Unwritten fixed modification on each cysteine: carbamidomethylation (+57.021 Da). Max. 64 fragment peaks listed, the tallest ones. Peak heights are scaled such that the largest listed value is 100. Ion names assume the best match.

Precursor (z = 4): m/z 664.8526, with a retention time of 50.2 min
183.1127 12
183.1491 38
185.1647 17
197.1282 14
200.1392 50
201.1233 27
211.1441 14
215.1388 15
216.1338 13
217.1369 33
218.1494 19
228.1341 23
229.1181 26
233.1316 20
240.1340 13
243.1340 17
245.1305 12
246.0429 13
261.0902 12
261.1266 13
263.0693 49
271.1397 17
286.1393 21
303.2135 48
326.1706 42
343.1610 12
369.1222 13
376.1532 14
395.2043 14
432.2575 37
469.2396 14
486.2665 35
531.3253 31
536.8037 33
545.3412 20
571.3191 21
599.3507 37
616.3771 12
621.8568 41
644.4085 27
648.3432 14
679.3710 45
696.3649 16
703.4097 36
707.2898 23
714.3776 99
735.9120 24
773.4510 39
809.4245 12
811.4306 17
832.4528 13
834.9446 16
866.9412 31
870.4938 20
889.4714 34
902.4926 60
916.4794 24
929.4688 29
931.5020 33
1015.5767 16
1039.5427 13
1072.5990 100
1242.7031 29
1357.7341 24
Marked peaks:
| m/z | ion |
|---|---|
| 303.21 | y2 |
| 432.26 | y3 |
| 531.33 | y4 |
| 644.41 | y5 |
| 773.45 | y6 |
| 902.49 | y7 |
| 1015.58 | y8 |
| 1072.60 | y9 |
| 536.80 | y9^2+ |
| 1242.70 | y11 |
| 621.86 | y11^2+ |
| 1357.73 | y12 |
| 679.37 | y12^2+ |
| 735.91 | y13^2+ |
| 809.42 | y14^2+ |
| 866.94 | y15^2+ |
| 648.34 | y17^3+ |
| 216.13 | b2 |
| 486.27 | b5 |
| 599.35 | b6 |
| 714.38 | b7 |
| 811.43 | b8 |
| 1039.54 | b10 |
| 834.94 | y15-CH4SO^2+ |
| 469.24 | b5-NH3 |
| 696.36 | b7-H2O |
| 183.15 | internal PI-CO |
| 201.12 | internal LD-CO |
| 211.14 | internal PI |
| 215.14 | internal LE-CO |
| 228.13 | internal GIG |
| 229.12 | internal LD |
| 233.13 | internal M(ox)I-CO |
| 243.13 | internal LE |
| 261.13 | internal M(ox)I |
| 263.07 | internal DM(ox) |
| 271.14 | internal GNV |
| 286.14 | internal IDG |
| 326.17 | internal LDP |
| 343.16 | internal DGIG |
| 376.15 | internal IDM(ox) |
What it could be:
1. SKGNVLDPIDM(ox)IDGIGLEELVEKR | 99%
Mods: oxidation on M11
Formula: C114H194N30O40S
Theoretical neutral mass: 2655.3789 Da
Mass error: +0.9 ppm
Explained intensity: 71%
Backbone bonds with an ion: 18 of 23
Source protein: Valine--tRNA ligase (valS, B6EMT0)
Location: 558-581
Neutral mass: 2655.381 Da
Order not fixed by the main ion series: S1-K2, G3-V5, G14-I15, K23-R24
Probable second peptide in the scan: AIM(ox)MSDLGLNPMSAGTVIR (3+), giving y5 545.34, y6 616.38, y7 703.41, y9 931.50

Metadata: The biological source of the sample is Aliivibrio salmonicida LFI1238. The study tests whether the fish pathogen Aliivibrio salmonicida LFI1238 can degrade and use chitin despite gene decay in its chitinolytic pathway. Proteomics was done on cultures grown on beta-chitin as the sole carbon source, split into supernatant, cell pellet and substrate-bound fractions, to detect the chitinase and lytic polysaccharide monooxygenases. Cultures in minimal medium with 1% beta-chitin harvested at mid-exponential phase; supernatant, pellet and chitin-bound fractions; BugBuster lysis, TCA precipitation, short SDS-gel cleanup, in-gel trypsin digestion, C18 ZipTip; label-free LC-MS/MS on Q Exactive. Sample details: strain: LFI1238; medium: minimal medium with 1% beta-chitin as sole carbon source; time: mid-exponential phase. Digestion of the proteins employed trypsin. For these measurements the instrument was Q Exactive and fragmentation was done by HCD.